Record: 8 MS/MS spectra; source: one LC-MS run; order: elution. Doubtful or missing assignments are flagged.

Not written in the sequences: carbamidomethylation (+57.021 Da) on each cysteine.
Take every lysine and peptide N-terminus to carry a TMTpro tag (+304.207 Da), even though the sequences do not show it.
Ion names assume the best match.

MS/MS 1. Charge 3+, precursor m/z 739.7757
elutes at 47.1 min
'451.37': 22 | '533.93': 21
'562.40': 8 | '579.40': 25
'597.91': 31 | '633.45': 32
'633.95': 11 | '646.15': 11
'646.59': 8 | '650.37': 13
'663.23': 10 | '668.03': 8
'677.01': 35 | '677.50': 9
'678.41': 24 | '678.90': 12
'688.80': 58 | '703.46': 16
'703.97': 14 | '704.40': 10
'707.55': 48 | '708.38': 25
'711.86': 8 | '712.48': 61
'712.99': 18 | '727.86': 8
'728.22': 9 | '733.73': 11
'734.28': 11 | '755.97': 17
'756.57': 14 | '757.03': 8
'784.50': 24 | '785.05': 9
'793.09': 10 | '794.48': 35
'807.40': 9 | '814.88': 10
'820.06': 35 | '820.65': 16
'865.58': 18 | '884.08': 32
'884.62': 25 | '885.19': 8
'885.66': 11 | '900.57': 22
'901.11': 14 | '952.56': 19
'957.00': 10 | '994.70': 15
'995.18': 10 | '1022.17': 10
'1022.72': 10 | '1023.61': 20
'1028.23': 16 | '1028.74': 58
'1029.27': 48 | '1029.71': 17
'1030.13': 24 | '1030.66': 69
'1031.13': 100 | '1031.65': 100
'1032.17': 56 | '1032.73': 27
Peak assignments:
m/z 451.37: y1
m/z 533.93: b4²⁺
m/z 562.40: y2-NH3
m/z 579.40: y2
m/z 597.91: b5²⁺
m/z 633.45: b6²⁺
m/z 650.37: y3
m/z 668.03: b7-H2O²⁺
m/z 677.01: b7²⁺
m/z 707.55: y4
m/z 708.38: y4 M+1
m/z 712.48: b8²⁺
m/z 755.97: b9²⁺
m/z 784.50: b10²⁺
m/z 794.48: y5
m/z 820.06: b11²⁺
m/z 865.58: y6
m/z 884.08: b12²⁺
m/z 900.57: y12²⁺
m/z 952.56: y7
m/z 1023.61: y8
Candidates, best first:
1. LSKEQASASGAQK, high, 99%
Theoretical neutral mass: 2216.2946 Da

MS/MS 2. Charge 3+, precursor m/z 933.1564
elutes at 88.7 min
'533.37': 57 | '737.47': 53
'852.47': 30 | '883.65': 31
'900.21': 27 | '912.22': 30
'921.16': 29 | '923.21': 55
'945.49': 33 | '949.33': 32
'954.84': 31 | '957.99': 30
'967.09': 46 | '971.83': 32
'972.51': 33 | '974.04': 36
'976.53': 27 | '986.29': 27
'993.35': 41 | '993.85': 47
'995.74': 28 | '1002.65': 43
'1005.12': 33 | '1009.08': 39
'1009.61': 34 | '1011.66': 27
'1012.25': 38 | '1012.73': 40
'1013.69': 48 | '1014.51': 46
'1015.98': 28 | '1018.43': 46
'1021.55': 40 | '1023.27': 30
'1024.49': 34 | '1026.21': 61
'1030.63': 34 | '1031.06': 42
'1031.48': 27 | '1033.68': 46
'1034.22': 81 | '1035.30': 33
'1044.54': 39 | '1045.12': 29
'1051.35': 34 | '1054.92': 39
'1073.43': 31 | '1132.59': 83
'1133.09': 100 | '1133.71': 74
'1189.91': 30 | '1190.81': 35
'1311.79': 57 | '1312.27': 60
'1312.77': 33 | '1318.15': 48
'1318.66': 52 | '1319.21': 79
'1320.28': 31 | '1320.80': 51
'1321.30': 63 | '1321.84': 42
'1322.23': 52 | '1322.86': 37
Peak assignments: none made
Candidates, best first: no peptide assigned

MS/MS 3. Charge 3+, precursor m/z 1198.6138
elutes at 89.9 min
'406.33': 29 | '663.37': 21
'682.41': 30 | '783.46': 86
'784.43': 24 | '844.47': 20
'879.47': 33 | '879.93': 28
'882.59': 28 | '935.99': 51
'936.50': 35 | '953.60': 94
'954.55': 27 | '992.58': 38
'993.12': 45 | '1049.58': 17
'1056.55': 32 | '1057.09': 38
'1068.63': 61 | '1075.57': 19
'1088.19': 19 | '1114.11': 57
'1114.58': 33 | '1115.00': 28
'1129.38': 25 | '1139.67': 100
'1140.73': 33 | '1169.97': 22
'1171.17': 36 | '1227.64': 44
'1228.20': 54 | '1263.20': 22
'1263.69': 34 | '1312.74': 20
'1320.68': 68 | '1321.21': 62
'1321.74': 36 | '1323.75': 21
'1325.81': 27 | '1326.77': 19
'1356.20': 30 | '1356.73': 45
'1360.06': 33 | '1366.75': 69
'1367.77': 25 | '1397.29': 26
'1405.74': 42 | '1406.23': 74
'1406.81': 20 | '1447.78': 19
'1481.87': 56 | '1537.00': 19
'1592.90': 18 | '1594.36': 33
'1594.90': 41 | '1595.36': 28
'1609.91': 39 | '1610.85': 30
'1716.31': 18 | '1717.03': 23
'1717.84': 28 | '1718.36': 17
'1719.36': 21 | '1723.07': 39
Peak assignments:
m/z 406.33: b1
m/z 663.37: b10²⁺
m/z 682.41: y3
m/z 783.46: y4
m/z 784.43: y4 M+1
m/z 844.47: b6
m/z 879.47: b14²⁺
m/z 882.59: y5
m/z 935.99: b15²⁺
m/z 953.60: y6
m/z 954.55: y6 M+1
m/z 992.58: b16²⁺
m/z 1056.55: b17²⁺
m/z 1068.63: y7
m/z 1075.57: b8
m/z 1114.11: b18²⁺
m/z 1139.67: y8
m/z 1140.73: y8 M+1
m/z 1171.17: b19²⁺
m/z 1227.64: b20²⁺
m/z 1263.20: b21²⁺
m/z 1320.68: b22²⁺
m/z 1325.81: b10
m/z 1326.77: b10 M+1
m/z 1356.20: b23²⁺
m/z 1366.75: y10
m/z 1367.77: y10 M+1
m/z 1405.74: b24²⁺
m/z 1481.87: y11 or y24²⁺
m/z 1592.90: y12-NH3
m/z 1594.36: y27²⁺
m/z 1609.91: y12
m/z 1610.85: y12 M+1
m/z 1723.07: y13
Candidates, best first:
1. TPGAVNACHISCNALLQDNIADAVTCAK picked at isotope +1, fairly high, 85%
Theoretical neutral mass: 3591.8093 Da
Species: Macaca mulatta

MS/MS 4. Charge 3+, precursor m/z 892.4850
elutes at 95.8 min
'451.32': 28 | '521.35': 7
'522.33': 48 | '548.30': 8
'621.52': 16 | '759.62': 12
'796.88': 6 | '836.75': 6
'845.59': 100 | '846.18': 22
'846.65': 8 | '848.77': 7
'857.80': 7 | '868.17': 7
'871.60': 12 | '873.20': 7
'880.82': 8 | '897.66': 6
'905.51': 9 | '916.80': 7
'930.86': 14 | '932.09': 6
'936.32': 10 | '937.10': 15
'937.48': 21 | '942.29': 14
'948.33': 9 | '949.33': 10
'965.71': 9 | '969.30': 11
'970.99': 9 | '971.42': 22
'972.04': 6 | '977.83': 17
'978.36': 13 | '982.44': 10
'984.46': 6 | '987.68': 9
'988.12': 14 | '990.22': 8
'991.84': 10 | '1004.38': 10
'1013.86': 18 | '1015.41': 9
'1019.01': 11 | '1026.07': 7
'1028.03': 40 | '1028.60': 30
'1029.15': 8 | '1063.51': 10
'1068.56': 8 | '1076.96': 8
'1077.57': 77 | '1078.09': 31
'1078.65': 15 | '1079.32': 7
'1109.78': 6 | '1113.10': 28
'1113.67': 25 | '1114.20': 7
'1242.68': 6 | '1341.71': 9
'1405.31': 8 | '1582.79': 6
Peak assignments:
m/z 451.32: y1
m/z 522.33: y2
m/z 621.52: y3
m/z 845.59: y5-H2O
m/z 897.66: y13-H2O²⁺
m/z 937.48: a7
m/z 965.71: b7
m/z 970.99: y14²⁺
m/z 1019.01: b16-H2O²⁺
m/z 1028.03: b16²⁺
m/z 1068.56: b17-H2O²⁺
m/z 1077.57: b17²⁺
m/z 1113.10: b18²⁺
m/z 1242.68: b9
m/z 1341.71: b10
m/z 1582.79: b12
Candidates, best first:
1. TQGGSQ(deam)TNYVLQTEELVAK, very low, 35%
2. TQ(deam)GGSQTNYVLQTEELVAK, very low, 30%
3. TQGGSQTN(deam)YVLQTEELVAK, very low, 25%
Too few site-determining ions to place the modification firmly.

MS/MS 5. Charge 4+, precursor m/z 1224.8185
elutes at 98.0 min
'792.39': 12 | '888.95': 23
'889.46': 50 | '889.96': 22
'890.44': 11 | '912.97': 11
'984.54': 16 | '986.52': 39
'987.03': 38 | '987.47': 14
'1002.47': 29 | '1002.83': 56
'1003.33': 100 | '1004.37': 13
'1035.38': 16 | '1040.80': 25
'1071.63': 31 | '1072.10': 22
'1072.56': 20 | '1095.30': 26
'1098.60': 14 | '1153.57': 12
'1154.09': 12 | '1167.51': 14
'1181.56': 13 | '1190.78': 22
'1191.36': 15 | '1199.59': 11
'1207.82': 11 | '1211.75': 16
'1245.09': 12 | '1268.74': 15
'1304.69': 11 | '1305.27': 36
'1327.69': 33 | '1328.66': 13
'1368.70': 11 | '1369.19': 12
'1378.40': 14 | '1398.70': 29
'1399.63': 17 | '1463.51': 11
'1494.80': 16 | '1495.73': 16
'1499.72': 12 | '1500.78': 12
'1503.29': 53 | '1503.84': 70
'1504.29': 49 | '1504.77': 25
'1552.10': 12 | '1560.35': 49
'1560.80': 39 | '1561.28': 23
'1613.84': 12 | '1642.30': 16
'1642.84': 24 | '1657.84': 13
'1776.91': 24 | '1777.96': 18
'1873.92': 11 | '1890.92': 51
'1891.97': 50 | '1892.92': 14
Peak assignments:
m/z 792.39: y10²⁺
m/z 912.97: y20³⁺ or y12²⁺
m/z 984.54: b5
m/z 986.52: y13²⁺
m/z 1002.83: y23³⁺
m/z 1040.80: y24³⁺
m/z 1071.63: y15²⁺
m/z 1098.60: b6
m/z 1181.56: b7-H2O
m/z 1199.59: b7
m/z 1304.69: y19²⁺ or y31³⁺
m/z 1327.69: b8
m/z 1328.66: b8 M+1
m/z 1368.70: y20²⁺ or b21-H2O²⁺
m/z 1398.70: b9
m/z 1399.63: b9 M+1
m/z 1499.72: b10
m/z 1500.78: b10 M+1
m/z 1503.29: y23²⁺
m/z 1560.35: y24²⁺
m/z 1613.84: b11
m/z 1776.91: b12
m/z 1777.96: b12 M+1
m/z 1873.92: b13-NH3
m/z 1890.92: b13
m/z 1891.97: b13 M+1
Candidates, best first:
1. WESNYNTQATNYNPGDQSTDYGIFQINSHYWCNNGK picked at isotope +1, medium, 65%
2. WESNYNTQATNYN(deam)PGDQSTDYGIFQINSHYWCNNGK, very low, 5%

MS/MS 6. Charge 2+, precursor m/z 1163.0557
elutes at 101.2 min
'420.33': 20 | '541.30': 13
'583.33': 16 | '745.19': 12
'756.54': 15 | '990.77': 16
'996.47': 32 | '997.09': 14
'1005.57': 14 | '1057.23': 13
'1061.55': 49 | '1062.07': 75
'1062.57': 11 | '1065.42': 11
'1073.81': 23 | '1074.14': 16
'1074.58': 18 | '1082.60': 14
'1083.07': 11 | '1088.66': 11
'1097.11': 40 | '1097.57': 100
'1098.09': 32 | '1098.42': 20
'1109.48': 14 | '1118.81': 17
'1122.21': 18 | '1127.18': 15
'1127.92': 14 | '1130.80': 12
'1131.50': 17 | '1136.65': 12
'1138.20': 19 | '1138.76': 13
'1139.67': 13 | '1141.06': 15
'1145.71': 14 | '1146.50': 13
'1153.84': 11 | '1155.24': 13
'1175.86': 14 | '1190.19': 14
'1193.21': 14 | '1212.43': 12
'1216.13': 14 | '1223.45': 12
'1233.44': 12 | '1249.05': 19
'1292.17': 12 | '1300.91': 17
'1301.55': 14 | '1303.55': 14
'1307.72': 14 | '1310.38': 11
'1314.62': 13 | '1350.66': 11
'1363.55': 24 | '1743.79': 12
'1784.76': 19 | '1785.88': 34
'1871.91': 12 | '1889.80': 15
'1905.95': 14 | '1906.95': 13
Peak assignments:
m/z 420.33: b1
m/z 541.30: y5
m/z 583.33: b2
m/z 996.47: a6
m/z 1061.55: b15²⁺
m/z 1097.11: b16²⁺
m/z 1138.76: y10
m/z 1153.84: parent-H2O²⁺
m/z 1301.55: y11
m/z 1350.66: b8
m/z 1784.76: b12
m/z 1871.91: b13
m/z 1905.95: y16
m/z 1906.95: y16 M+1
Candidates, best first:
1. DYPENTYYSSFISHLAN, high, 99%
Theoretical neutral mass: 2324.0922 Da

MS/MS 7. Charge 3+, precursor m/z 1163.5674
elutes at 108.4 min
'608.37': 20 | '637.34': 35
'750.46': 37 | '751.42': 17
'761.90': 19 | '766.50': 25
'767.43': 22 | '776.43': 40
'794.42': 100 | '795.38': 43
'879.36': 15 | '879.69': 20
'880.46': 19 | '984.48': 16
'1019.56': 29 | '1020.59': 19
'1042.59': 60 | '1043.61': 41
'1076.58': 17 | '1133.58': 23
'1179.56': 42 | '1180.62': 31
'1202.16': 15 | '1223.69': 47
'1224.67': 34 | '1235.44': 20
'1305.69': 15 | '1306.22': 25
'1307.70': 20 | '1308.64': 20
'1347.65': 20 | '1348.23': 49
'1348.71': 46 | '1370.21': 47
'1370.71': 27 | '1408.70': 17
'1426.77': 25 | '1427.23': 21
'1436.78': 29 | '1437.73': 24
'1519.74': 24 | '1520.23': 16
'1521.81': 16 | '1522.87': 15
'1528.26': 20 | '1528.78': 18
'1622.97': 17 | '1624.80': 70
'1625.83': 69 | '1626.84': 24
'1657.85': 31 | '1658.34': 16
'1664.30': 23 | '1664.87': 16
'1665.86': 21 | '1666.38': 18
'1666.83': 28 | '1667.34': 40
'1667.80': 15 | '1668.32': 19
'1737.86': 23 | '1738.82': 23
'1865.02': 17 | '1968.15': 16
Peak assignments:
m/z 608.37: b3
m/z 637.34: y5
m/z 750.46: y6
m/z 751.42: y6 M+1
m/z 776.43: b4-H2O
m/z 794.42: b4
m/z 795.38: b4 M+1
m/z 879.36: y7
m/z 984.48: y16²⁺
m/z 1019.56: b6
m/z 1020.59: b6 M+1
m/z 1042.59: y8
m/z 1043.61: y8 M+1
m/z 1076.58: b7
m/z 1133.58: y19²⁺
m/z 1179.56: y9
m/z 1180.62: y9 M+1
m/z 1223.69: b8
m/z 1224.67: b8 M+1
m/z 1235.44: y21²⁺
m/z 1305.69: b20²⁺
m/z 1307.70: y10
m/z 1308.64: y10 M+1
m/z 1348.23: y23²⁺
m/z 1370.21: b21²⁺
m/z 1408.70: b10
m/z 1426.77: b22²⁺
m/z 1436.78: y11
m/z 1437.73: y11 M+1
m/z 1521.81: b11
m/z 1522.87: b11 M+1
m/z 1528.26: y26²⁺
m/z 1622.97: b12
m/z 1624.80: y13
m/z 1625.83: y13 M+1
m/z 1657.85: b26²⁺
m/z 1737.86: y14
m/z 1738.82: y14 M+1
m/z 1865.02: b14
Candidates, best first:
1. ESSWPQGFGQLTQ(deam)LGMEQHYELGEYIR, low, 50%
2. ESSWPQGFGQLTQLGMEQ(deam)HYELGEYIR, low, 45%
Too few site-determining ions to place the modification firmly.

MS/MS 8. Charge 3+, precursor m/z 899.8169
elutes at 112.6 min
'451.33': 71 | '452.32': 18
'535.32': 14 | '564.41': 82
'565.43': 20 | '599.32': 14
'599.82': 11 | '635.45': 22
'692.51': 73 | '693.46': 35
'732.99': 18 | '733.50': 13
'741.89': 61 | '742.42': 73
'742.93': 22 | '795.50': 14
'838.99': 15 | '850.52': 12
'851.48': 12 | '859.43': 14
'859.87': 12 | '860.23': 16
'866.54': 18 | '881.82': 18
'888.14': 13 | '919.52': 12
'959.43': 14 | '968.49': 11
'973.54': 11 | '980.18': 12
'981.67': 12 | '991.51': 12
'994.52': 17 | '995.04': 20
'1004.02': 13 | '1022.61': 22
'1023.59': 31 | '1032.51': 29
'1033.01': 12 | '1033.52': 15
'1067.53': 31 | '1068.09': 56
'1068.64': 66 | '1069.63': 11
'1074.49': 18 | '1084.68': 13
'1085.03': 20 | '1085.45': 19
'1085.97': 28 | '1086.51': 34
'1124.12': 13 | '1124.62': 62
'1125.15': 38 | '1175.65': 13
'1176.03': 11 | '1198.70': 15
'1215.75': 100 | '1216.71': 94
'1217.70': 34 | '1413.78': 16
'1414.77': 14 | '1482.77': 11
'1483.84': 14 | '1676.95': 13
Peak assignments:
m/z 451.33: y1
m/z 452.32: y1 M+1
m/z 564.41: y2
m/z 565.43: y2 M+1
m/z 635.45: y3
m/z 692.51: y4
m/z 732.99: y12-H2O²⁺
m/z 741.89: y12²⁺
m/z 795.50: b4
m/z 850.52: y6
m/z 859.43: y14²⁺
m/z 866.54: b5
m/z 981.67: b6
m/z 994.52: b16-H2O²⁺
m/z 1022.61: y8
m/z 1067.53: b18²⁺
m/z 1068.64: b7
m/z 1069.63: b7 M+1
m/z 1124.12: b19²⁺
m/z 1215.75: b8
m/z 1216.71: b8 M+1
m/z 1413.78: b10
m/z 1414.77: b10 M+1
m/z 1482.77: y12
Candidates, best first:
1. TLYLADSFPTN(deam)FGDSAGALK, fairly high, 85%
Theoretical neutral mass: 2696.4194 Da

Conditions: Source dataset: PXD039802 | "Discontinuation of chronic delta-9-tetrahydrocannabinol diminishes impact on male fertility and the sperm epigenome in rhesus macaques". The sample was sourced from Macaca mulatta. Sample conditions: run type: fraction series; material: seminal fluid; mixed conditions: pre-THC, moderate THC, heavy THC and post-discontinuation samples plus pooled reference. The sample was digested using trypsin. MS/MS acquired on Orbitrap Fusion. MS2 resolution: low (0.5 m/z tolerance).